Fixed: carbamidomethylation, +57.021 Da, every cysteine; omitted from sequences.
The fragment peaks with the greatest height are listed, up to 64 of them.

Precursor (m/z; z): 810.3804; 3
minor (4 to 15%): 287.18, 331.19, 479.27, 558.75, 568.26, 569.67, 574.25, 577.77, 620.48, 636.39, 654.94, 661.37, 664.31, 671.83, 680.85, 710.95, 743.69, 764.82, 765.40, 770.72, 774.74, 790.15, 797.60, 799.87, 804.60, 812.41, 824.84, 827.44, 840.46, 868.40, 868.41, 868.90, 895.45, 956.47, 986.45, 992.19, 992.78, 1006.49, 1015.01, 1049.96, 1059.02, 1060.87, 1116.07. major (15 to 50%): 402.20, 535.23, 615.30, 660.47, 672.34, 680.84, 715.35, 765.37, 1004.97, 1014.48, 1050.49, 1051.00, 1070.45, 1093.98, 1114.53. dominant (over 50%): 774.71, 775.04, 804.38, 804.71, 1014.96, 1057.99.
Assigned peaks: no ion series assigned
Rank 1: unidentified
Measured neutral mass: 2428.119 Da

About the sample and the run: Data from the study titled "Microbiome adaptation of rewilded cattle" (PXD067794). Organism: Bos taurus. Sample conditions: material: feces; setting: rewilded free-ranging herd, forest and coastal foraging; extract: microbial cell protein, in-gel tryptic digest. Proteins were proteolysed with trypsin. The instrument in this experiment was timsTOF Pro.